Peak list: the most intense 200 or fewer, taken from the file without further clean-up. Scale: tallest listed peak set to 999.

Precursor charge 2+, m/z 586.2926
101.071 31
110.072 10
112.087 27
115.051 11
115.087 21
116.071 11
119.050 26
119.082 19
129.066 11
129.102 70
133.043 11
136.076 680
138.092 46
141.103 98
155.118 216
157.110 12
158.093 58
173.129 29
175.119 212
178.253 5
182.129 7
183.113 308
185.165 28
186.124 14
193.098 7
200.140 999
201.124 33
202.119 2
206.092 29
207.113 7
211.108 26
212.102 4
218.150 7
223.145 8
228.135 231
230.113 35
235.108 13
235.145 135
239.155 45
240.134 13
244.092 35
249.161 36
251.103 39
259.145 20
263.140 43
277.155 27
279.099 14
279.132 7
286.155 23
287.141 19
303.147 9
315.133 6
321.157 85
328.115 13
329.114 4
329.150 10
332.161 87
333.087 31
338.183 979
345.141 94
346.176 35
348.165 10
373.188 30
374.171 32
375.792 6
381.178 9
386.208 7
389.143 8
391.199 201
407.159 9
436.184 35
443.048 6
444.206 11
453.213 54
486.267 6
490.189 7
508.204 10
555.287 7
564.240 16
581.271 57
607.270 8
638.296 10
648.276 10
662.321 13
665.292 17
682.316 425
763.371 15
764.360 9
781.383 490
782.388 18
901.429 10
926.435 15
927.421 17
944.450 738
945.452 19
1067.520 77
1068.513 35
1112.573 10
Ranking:
1) NLYVTQDYR - almost certain, 99%
PTMs: none
Elemental formula: C52H78N14O17
Error: +3.2 ppm
Matched intensity: 84%
Backbone bonds with an ion: 7 of 8
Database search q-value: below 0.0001
Explained peaks:
101.071 → imm(Q)
112.087 → imm(R-NH3)
136.076 → imm(Y)
157.110 → y1-H2O
158.093 → y1-NH3
173.129 → internal VT-CO
175.119 → y1
183.113 → internal VT-H2O
200.140 → a2
201.124 → internal VT
202.119 → internal TQ-CO
211.108 → b2-NH3
212.102 → internal TQ-H2O
228.135 → b2
230.113 → internal TQ
235.145 → internal YV-CO
244.092 → internal QD
249.161 → internal LY-CO
251.103 → internal DY-CO
263.140 → internal YV
277.155 → internal LY
279.099 → internal DY
321.157 → y2-NH3
338.183 → y2
345.141 → internal TQD
373.188 → b3-H2O
374.171 → b3-NH3
391.199 → b3
407.159 → internal QDY
436.184 → y3-NH3
453.213 → y3
508.204 → internal TQDY
564.240 → y4-NH3
581.271 → y4
665.292 → y5-NH3
682.316 → y5
763.371 → y6-H2O
764.360 → y6-NH3
781.383 → y6
782.388 → y6 iso1
926.435 → y7-H2O
927.421 → y7-NH3
944.450 → y7
945.452 → y7 iso1

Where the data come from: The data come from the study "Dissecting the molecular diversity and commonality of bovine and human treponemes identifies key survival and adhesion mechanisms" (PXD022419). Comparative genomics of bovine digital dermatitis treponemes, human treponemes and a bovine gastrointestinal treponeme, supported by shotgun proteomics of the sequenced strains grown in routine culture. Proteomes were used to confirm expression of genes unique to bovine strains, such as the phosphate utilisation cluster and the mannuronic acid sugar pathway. The sample: material: cell pellet. Proteins were proteolysed with trypsin. Mass spectrometer used: Q Exactive.